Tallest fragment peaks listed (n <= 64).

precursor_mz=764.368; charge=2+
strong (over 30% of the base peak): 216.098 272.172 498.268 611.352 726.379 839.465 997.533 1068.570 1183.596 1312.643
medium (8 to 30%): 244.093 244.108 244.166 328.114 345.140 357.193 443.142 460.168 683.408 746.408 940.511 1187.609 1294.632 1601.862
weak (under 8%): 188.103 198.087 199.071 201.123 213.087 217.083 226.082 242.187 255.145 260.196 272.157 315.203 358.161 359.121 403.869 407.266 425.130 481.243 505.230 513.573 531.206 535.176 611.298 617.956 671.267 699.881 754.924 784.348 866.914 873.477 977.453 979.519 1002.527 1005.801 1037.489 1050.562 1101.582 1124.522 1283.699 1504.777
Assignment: TNEDAGTLDLPEPR [99%]
PTMs: none
Molecular formula: C63H102N18O26
Calculated monoisotopic mass: 1526.7213 Da
Bonds covered: 10 of 13
Protein match: Laminarase-resistance protein LRE1 (LRE1, P25579)
Residues the ladder does not order: T1-N2, P11-E12, P13-R14
Annotation: 188.10: a(2)+, 198.09: b(2)-H2O+, 199.07: b(2)-NH3+, 216.10: b(2)+, 226.08: internal NE-H2O, 244.09: internal NE, 255.15: y(2)-NH3+, 272.17: y(2)+, 328.11: b(3)-NH3+, 345.14: b(3)+, 359.12: internal NED, 443.14: b(4)-NH3+, 460.17: b(4)+, 481.24: y(4)-NH3+, 498.27: y(4)+, 531.21: b(5)+, 611.35: y(5)+, 671.27: b(7)-H2O+, 726.38: y(6)+, 784.35: b(8)-H2O+, 839.47: y(7)+, 940.51: y(8)+, 979.52: y(9)-H2O+, 997.53: y(9)+, 1050.56: y(10)-H2O+, 1068.57: y(10)+, 1183.60: y(11)+, 1294.63: y(12)-H2O+, 1312.64: y(12)+

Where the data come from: Organism: Saccharomyces cerevisiae. Proteolysis: trypsin. The mass spectrometer was Orbitrap Fusion Lumos. The peak lists were processed by MaxQuant, which moves fragments of known charge to their 1+ m/z.